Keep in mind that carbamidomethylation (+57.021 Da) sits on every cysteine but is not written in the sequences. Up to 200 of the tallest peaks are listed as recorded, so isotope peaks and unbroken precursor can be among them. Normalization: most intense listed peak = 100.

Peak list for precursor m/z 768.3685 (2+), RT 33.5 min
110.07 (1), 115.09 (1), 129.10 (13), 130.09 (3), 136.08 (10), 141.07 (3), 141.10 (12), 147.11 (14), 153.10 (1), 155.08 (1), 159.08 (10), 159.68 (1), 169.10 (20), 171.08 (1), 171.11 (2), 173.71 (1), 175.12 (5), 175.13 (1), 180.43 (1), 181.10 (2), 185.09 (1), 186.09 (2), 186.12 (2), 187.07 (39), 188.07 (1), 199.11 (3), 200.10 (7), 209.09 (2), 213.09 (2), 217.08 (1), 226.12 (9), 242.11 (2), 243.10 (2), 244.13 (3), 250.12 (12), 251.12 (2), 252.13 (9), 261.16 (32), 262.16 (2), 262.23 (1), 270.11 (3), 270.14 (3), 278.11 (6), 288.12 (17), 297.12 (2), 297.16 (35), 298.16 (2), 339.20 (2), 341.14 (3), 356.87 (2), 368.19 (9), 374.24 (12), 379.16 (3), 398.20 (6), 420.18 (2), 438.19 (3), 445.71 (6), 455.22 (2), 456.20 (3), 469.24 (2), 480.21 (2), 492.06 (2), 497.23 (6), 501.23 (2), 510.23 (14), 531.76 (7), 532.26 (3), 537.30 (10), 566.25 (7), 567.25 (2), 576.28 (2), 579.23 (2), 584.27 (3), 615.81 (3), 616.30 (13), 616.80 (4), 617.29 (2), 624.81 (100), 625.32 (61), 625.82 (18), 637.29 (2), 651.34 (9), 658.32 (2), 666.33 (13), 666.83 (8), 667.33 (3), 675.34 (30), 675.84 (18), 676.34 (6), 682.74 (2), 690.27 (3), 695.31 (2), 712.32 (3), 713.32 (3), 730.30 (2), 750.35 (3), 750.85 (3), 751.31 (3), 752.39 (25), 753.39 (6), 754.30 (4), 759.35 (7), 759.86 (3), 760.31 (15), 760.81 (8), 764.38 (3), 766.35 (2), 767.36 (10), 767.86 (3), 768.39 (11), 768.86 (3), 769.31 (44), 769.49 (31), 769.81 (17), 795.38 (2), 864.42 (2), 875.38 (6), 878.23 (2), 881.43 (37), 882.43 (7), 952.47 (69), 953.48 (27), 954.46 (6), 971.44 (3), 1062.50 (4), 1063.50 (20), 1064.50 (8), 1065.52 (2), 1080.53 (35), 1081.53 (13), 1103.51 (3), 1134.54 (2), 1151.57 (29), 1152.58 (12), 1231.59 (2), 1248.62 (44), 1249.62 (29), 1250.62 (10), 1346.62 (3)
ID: GQ[Deamidated]TPAQAETNYLNK (0.99)
Elemental formula: C65H102N18O25
Matched intensity: 75%
Bond coverage: 12 of 13
Protein match: Band 4.1-like protein 5 (EPB41L5, Q9HCM4)
Residues: 210-223
Precursor neutral mass: 1534.722 Da
What each peak is:
- 129.10: y1-H2O
- 130.09: y1-NH3
- 136.08: Imm-Y
- 141.10: int. PA-CO
- 147.11: y1
- 159.08: a2
- 169.10: int. PA
- 171.11: int. TP-CO
- 181.10: int. TP-H2O
- 187.07: b2
- 188.07: b2 iso1
- 199.11: int. TP
- 200.10: int. AQ
- 244.13: y2-NH3
- 250.12: int. NY-CO
- 251.12: int. NY-CO iso1
- 252.13: int. TPA-H2O
- 261.16: y2
- 262.16: y2 iso1
- 270.11: b3-H2O
- 270.14: int. TPA
- 278.11: int. NY
- 288.12: b3
- 297.16: int. PAQ
- 298.16: int. PAQ iso1
- 368.19: int. PAQA
- 374.24: y3
- 379.16: int. TNY
- 398.20: int. TPAQ
- 438.19: b5-H2O
- 456.20: b5
- 531.76: y9-H2O++
- 532.26: y9-H2O++ iso1
- 537.30: y4
- 566.25: b6-H2O
- 576.28: y10++
- 584.27: b6
- 615.81: y11-H2O++
- 616.30: y11-NH3++
- 616.80: y11-NH3++ iso1
- 624.81: y11++
- 625.32: y11++ iso1
- 625.82: y11++ iso2
- 637.29: b7-H2O
- 651.34: y5
- 666.33: y12-H2O++
- 666.83: y12-H2O++ iso1
- 667.33: y12-H2O++ iso2
- 675.34: y12++
- 675.84: y12++ iso1
- 676.34: y12++ iso2
- 752.39: y6
- 753.39: y6 iso1
- 881.43: y7
- 882.43: y7 iso1
- 952.47: y8
- 953.48: y8 iso1
- 1063.50: y9-NH3
- 1064.50: y9-NH3 iso1
- 1080.53: y9
- 1081.53: y9 iso1
- 1134.54: y10-NH3
- 1151.57: y10
- 1231.59: y11-NH3
- 1248.62: y11
- 1249.62: y11 iso1
- 1250.62: y11 iso2

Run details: The biological source of the sample is Homo sapiens. The proteins were cleaved with trypsin. Dissociation method: HCD.